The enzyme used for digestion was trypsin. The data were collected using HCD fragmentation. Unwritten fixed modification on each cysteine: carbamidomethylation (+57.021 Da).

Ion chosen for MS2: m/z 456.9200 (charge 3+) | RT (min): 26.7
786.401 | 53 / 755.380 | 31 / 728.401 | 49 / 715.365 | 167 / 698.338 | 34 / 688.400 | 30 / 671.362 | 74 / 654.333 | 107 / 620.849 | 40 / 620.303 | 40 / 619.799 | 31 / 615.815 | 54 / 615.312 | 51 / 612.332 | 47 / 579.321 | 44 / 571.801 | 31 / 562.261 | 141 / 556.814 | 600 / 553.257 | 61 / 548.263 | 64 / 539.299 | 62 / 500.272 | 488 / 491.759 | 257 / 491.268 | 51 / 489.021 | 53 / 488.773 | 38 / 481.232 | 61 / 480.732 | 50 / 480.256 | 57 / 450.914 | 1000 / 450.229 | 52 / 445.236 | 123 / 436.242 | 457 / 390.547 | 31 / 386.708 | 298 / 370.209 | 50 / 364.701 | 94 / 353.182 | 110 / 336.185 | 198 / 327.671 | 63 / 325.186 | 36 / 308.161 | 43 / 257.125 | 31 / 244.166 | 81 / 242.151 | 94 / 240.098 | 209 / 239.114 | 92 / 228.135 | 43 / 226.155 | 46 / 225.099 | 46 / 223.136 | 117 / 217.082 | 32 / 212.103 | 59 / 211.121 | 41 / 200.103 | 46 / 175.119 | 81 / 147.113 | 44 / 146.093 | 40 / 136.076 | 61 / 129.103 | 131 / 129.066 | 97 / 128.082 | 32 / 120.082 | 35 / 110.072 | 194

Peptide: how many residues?
The peptide is 11 residues long.

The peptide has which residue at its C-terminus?
R, that is, arginine.

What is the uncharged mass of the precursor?
(m/z − 1.00728) × 3 = 1367.738 Da.

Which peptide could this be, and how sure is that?
QQLQVTPENRR
How sure: probable, 90%

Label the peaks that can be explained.
175.119: y1; 223.136: y3 2+; 228.135: int QV; 239.114: b2-H2O; 240.098: b2-NH3; 242.151: int QL; 257.125: b2; 327.671: y5-NH3 2+; 336.185: y5 2+; 353.182: b3-NH3; 370.209: b3; 386.708: y6 2+; 436.242: y7 2+; 450.914: prec-H2O 3+; 480.256: b4-H2O; 491.268: y8-H2O 2+; 491.759: y8-NH3 2+; 500.272: y8 2+; 556.814: y9 2+; 579.321: b5-H2O; 612.332: y10-NH3 2+; 620.849: y10 2+; 654.333: y5-NH3; 671.362: y5; 755.380: y6-NH3